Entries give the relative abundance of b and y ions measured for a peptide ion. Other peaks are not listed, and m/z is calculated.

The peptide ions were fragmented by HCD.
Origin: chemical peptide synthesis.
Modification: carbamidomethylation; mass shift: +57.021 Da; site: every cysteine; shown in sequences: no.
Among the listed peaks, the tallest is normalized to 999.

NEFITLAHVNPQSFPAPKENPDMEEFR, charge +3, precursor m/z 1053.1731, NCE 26
244.093 555 b2
322.187 333 y2
391.161 999 b3
504.245 222 b4
605.293 222 b5
696.317 777 y11++
711.313 333 y5
780.362 666 y13++
789.414 111 b7
853.896 111 y14++
923.393 111 y7
926.473 222 b8
1009.967 444 y17++
1025.542 333 b9
1037.436 222 y8
1066.989 555 y18++
1116.523 555 y19++
1139.584 333 b10
1166.478 111 y9
1185.053 999 y20++
1220.571 888 y21++
1224.103 111 b22++
1277.113 333 y22++
1327.637 666 y23++
1384.179 222 y24++
1391.626 444 y11
1457.713 111 y25++
1559.716 444 y13
1598.796 111 b14
1766.886 111 b16

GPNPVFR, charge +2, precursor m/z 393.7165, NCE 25
155.081 150 b2
175.119 40 y1
259.658 140 y4++
269.124 60 b3
316.679 20 y5++
322.187 50 y2
365.206 110 y6++
421.256 60 y3
518.309 999 y4
632.352 360 y5

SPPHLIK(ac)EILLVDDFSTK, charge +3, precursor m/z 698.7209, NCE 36
147.113 110 y1
185.092 60 b2
248.160 250 y2
282.145 100 b3
335.193 250 y3
408.242 110 b7++
419.204 100 b4
472.764 549 b8++
482.261 300 y4
529.306 210 b9++
532.288 120 b5
597.288 310 y5
645.372 320 b6
712.315 559 y6
811.383 829 y7
815.477 340 b7
924.467 759 y8
944.520 999 b8
1037.551 420 y9
1057.604 500 b9

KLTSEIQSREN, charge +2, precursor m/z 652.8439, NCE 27
133.061 206 y1
242.186 323 b2
343.234 147 b3
418.204 59 y3
505.237 206 y4
522.296 88 b9++
559.309 147 b5
586.817 353 b10++
588.796 59 y10++
633.295 353 y5
672.393 147 b6
746.379 353 y6
800.451 88 b7
875.422 176 y7
962.454 382 y8
1063.501 999 y9
1176.585 353 y10

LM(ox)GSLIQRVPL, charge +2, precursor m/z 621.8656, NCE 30
132.102 80 y1
229.155 999 y2
261.127 260 b2
318.148 70 b3
328.223 260 y3
405.180 80 b4
458.258 240 b8++
484.324 130 y4
507.792 120 b9++
518.264 60 b5
556.318 120 b10++
565.324 30 y10++
612.383 300 y5
631.348 20 b6
725.467 270 y6
838.551 150 y7
915.508 300 b8
925.583 80 y8
982.604 829 y9
1014.576 330 b9
1111.629 40 b10
1129.640 70 y10

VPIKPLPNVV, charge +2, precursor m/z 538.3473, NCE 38
118.086 250 y1
197.128 500 b2
217.155 380 y2
268.184 20 b5++
310.213 250 b3
324.726 20 b6++
331.198 30 y3
373.252 140 b7++
428.250 549 y4
430.274 240 b8++
438.307 360 b4
479.808 20 b9++
488.813 40 y9++
535.360 80 b5
541.334 40 y5
638.387 230 y6
648.444 549 b6
766.482 230 y7
859.540 999 b8
879.566 120 y8
958.608 60 b9
976.619 100 y9

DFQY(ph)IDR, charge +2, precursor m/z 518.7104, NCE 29
175.119 290 y1
263.103 170 b2
290.146 150 y2
387.663 210 y5++
391.161 60 b3
403.230 240 y3
461.197 190 y6++
634.191 30 b4
646.260 989 y4
774.318 999 y5

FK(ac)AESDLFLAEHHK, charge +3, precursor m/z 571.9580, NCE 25
147.113 20 y1
284.172 40 y2
311.159 20 y5++
318.181 220 b2
367.701 50 y6++
389.218 40 b3
417.206 20 b7++
421.231 40 y3
441.235 50 y7++
490.740 20 b8++
497.777 40 y8++
518.261 10 b4
547.282 20 b9++
550.273 50 y4
555.291 10 y9++
582.800 10 b10++
598.807 60 y10++
621.310 180 y5
663.328 120 y11++
698.846 999 y12++
715.851 20 b12++
720.320 80 b6
734.394 160 y6
783.899 150 y13++
784.381 80 b13++
833.404 120 b7
881.463 80 y7
980.472 60 b8
1196.606 10 y10

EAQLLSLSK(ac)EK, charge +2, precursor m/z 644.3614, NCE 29
147.113 60 y1
201.087 20 b2
276.155 60 y2
329.146 360 b3
442.230 180 b4
446.261 70 y3
533.293 280 y4
555.314 70 b5
646.377 180 y5
733.409 999 y6
846.493 629 y7
959.577 350 y8
1087.636 50 y9

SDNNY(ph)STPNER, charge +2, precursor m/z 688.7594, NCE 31
175.119 80 y1
203.066 70 b2
304.162 40 y2
317.109 40 b3
418.204 40 y3
431.152 60 b4
515.257 999 y4
530.708 40 y8++
587.730 50 y9++
616.305 260 y5
645.243 10 y10++
674.182 120 b5
703.337 589 y6
862.261 10 b7
946.367 210 y7
1060.410 130 y8
1174.453 20 y9